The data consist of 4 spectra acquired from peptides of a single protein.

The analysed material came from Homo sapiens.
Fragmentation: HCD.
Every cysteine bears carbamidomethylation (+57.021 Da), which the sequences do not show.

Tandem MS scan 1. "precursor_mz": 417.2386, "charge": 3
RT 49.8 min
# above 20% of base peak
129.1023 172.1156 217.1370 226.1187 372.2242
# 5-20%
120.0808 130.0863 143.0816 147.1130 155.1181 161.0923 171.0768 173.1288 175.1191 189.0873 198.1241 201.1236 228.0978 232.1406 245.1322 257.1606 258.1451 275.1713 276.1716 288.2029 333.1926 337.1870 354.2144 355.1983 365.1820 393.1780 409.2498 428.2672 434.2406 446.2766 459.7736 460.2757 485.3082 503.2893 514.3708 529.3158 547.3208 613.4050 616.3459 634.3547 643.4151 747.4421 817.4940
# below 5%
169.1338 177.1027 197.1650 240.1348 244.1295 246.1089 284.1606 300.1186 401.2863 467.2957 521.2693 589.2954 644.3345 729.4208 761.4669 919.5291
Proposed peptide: MLSTGFKIPQK (very strong)
Annotated peaks: y1 at 147.1130; y2 at 275.1713; y3 at 372.2242; y4 at 485.3082; y5 at 613.4050; y7 at 817.4940; y7++ at 409.2498; y8++ at 459.7736; y9++ at 503.2893; b2 at 245.1322; y1-H2O at 129.1023; y1-NH3 at 130.0863; y2-H2O at 257.1606; y2-NH3 at 258.1451; y3-H2O at 354.2144; y3-NH3 at 355.1983; y4-H2O at 467.2957; a2 at 217.1370; int. STG-H2O at 228.0978; int. STG at 246.1089; int. GFK at 333.1926; int. STGF at 393.1780; int. TGFK at 434.2406; int. GFKI at 446.2766; imm(F) at 120.0808

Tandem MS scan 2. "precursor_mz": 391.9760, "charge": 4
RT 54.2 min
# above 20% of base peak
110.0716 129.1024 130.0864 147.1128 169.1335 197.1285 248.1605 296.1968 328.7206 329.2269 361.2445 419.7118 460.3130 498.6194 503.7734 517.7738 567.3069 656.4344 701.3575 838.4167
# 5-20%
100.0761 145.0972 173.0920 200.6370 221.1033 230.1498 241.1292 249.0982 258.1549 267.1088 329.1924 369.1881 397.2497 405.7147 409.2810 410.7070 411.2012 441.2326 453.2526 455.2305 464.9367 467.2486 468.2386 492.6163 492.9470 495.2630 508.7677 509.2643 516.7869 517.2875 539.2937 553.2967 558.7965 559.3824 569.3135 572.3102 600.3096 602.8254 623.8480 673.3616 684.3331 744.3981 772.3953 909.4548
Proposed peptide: ATRVSQEHPVVLTK (very strong)
Annotated peaks: y1 at 147.1128; y2 at 248.1605; y3 at 361.2445; y4 at 460.3130; y5 at 559.3824; y6 at 656.4344; y6++ at 328.7206; y7++ at 397.2497; y10++ at 569.3135; y12+++ at 464.9367; y13+++ at 498.6194; b2 at 173.0920; b3 at 329.1924; b7 at 772.3953; b8 at 909.4548; b8++ at 455.2305; b10++ at 553.2967; b11++ at 602.8254; y1-H2O at 129.1024; y1-NH3 at 130.0864; y2-H2O at 230.1498; y9-NH3++ at 517.2875; a2 at 145.0972; a7 at 744.3981; int. PV-CO at 169.1335; int. PV at 197.1285; int. EH-H2O at 249.0982; int. TR at 258.1549; int. EH at 267.1088; int. PVV at 296.1968; int. PVVL at 409.2810; imm(H) at 110.0716

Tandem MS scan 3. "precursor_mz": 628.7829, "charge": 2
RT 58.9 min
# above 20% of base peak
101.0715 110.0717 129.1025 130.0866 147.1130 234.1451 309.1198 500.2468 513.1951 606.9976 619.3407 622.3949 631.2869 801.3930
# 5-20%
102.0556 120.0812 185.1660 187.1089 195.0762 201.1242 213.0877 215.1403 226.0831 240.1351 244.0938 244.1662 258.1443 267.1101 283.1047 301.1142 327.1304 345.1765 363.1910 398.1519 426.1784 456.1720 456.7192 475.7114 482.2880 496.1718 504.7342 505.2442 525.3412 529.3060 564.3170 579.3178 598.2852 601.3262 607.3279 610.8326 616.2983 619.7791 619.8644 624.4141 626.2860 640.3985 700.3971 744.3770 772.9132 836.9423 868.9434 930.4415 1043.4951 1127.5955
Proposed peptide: (-17.03)-QTNEGIMHESK (very strong)
Annotated peaks: y1 at 147.1130; y2 at 234.1451; y3 at 363.1910; y4 at 500.2468; y5 at 631.2869; y6 at 744.3770; y7 at 801.3930; y8 at 930.4415; b2 at 213.0877; b3 at 327.1304; b4 at 456.1720; b5 at 513.1951; y1-H2O at 129.1025; y1-NH3 at 130.0866; y3-H2O at 345.1765; y8-H2O++ at 456.7192; b2-H2O at 195.0762; b3-H2O at 309.1198; b5-NH3 at 496.1718; precursor-H2O++ at 619.7791; int. NE-H2O at 226.0831; int. NE at 244.0938; int. HE at 267.1101; int. NEG-H2O at 283.1047; int. NEG at 301.1142; int. MHE at 398.1519; imm(Q) at 101.0715; imm(E) at 102.0556; imm(H) at 110.0717

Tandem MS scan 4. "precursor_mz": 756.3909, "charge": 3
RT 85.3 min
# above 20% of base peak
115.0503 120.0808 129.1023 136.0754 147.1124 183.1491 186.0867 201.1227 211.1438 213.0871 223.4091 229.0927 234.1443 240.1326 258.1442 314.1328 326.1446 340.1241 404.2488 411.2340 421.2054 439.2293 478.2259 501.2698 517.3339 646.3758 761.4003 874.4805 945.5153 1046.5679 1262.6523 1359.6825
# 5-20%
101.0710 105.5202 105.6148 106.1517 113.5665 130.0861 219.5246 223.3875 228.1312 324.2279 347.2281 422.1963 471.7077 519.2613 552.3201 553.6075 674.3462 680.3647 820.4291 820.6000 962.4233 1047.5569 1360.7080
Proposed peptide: (+43.01)-ANPIIGNGGAPDTTALDELGLSK (very strong)
Annotated peaks: y1 at 147.1124; y2 at 234.1443; y3 at 347.2281; y4 at 404.2488; y5 at 517.3339; y6 at 646.3758; y7 at 761.4003; y8 at 874.4805; y9 at 945.5153; y10 at 1046.5679; y12 at 1262.6523; y13 at 1359.6825; b1 at 115.0503; b2 at 229.0927; b3 at 326.1446; b4 at 439.2293; b5 at 552.3201; y1-H2O at 129.1023; y1-NH3 at 130.0861; b4-NH3 at 422.1963; a4 at 411.2340; int. PI-CO at 183.1491; int. GGA at 186.0867; int. LS at 201.1227; int. PI at 211.1438; int. PD at 213.0871; int. GLS-H2O at 240.1326; int. GLS at 258.1442; int. PDT at 314.1328; int. PII at 324.2279

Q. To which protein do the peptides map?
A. Carbamoyl-phosphate synthase [ammonia], mitochondrial (CPS1, P31327).

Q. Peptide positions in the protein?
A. ANPIIGNGGAPDTTALDELGLSK (97-119), QTNEGIMHESK (359-369), ATRVSQEHPVVLTK (1155-1168), MLSTGFKIPQK (1350-1360).

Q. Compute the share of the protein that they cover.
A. 59 of 1500 amino acid residues (4%).